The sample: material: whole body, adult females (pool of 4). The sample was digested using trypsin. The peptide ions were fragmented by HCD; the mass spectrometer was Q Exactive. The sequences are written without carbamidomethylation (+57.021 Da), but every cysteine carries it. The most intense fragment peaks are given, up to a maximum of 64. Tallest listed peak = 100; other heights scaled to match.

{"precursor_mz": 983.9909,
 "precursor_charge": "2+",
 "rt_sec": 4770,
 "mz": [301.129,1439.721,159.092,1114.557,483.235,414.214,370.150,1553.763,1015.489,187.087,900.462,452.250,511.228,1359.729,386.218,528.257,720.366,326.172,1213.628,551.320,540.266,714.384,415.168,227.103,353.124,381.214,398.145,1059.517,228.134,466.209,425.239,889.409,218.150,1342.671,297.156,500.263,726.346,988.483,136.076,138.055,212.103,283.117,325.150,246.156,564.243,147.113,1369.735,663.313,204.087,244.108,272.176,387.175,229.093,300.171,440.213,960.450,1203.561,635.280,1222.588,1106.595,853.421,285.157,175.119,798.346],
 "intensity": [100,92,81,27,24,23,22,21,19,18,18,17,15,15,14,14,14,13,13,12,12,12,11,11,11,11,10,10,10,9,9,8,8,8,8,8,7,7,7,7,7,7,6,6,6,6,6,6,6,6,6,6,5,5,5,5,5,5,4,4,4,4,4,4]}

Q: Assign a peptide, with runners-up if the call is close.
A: GGWLNPEVVDWYVAYAK
Conf.: confident

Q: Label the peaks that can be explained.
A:
- immonium Y, 136.076
- y1, 147.113
- immonium W, 159.092
- NP internal, 212.103
- y2, 218.150
- PE internal, 227.103
- LN internal, 228.134
- GW internal, 244.108
- WL-CO internal, 272.176
- b3-H2O, 283.117
- WL internal, 300.171
- b3, 301.129
- PEV internal, 326.172
- y3, 381.214
- a4, 386.218
- b4, 414.214
- PEVV internal, 425.239
- NPEV internal, 440.213
- y4, 452.250
- a5, 500.263
- b5-NH3, 511.228
- b5, 528.257
- PEVVD internal, 540.266
- y5, 551.320
- VDWY internal, 564.243
- y6, 714.384
- y12 2+, 720.366
- PEVVDW internal, 726.346
- b8, 853.421
- y7, 900.462
- y8, 1015.489
- y9, 1114.557
- y10, 1213.628
- y11, 1342.671
- y12, 1439.721
- y13, 1553.763

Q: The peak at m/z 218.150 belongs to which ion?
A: The peak at m/z 218.150 is assigned to y2, which represents the last 2 residues (AK), charge 1+.

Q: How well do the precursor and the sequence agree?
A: By calculation the m/z is 983.9885, which means an error of +2.4 ppm.